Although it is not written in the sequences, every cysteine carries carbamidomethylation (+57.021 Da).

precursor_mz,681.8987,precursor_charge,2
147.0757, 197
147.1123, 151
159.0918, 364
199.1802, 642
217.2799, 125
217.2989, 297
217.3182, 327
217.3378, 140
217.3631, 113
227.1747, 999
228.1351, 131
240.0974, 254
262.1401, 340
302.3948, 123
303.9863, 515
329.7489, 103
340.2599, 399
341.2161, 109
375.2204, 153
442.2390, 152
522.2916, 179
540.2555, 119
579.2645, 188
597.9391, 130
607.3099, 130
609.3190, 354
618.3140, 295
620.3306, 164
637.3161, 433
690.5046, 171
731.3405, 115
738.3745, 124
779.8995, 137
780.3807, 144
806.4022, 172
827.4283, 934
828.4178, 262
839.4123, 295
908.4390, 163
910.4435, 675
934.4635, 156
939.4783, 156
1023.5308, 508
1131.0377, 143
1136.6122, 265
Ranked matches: {"LLIIATTPYTEK": "99%"}
Chemical formula: C64H107N13O19; Calculated mass: 1361.7806 Da; Intensity explained: 36%; From protein: RuvB-like 2 (ruvbl2, P83571); Residues: 354-365; Order not shown by the fragments: P8-E11
Explained peaks:
147.0757, 197 unassigned
147.1123, 151 y1
159.0918, 364 unassigned
199.1802, 642 a2
217.2799, 125 unassigned
217.2989, 297 unassigned
217.3182, 327 unassigned
217.3378, 140 unassigned
217.3631, 113 unassigned
227.1747, 999 b2
228.1351, 131 unassigned
240.0974, 254 unassigned
262.1401, 340 unassigned
302.3948, 123 unassigned
303.9863, 515 unassigned
329.7489, 103 unassigned
340.2599, 399 b3
341.2161, 109 unassigned
375.2204, 153 unassigned
442.2390, 152 unassigned
522.2916, 179 unassigned
540.2555, 119 unassigned
579.2645, 188 unassigned
597.9391, 130 unassigned
607.3099, 130 unassigned
609.3190, 354 unassigned
618.3140, 295 unassigned
620.3306, 164 unassigned
637.3161, 433 y5
690.5046, 171 unassigned
731.3405, 115 unassigned
738.3745, 124 unassigned
779.8995, 137 unassigned
780.3807, 144 unassigned
806.4022, 172 unassigned
827.4283, 934 unassigned
828.4178, 262 unassigned
839.4123, 295 y7
908.4390, 163 unassigned
910.4435, 675 y8
934.4635, 156 unassigned
939.4783, 156 unassigned
1023.5308, 508 y9
1131.0377, 143 unassigned
1136.6122, 265 y10

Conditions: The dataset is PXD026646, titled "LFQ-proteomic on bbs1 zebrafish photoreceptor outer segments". Species sampled: Danio rerio. Experimental condition: material: photoreceptor outer segments (retina); genotype: bbs1 knockout; time: adult, 5 months; extract: sucrose gradient enriched outer segments. For digestion, trypsin was used. These are HCD spectra acquired on Q Exactive HF.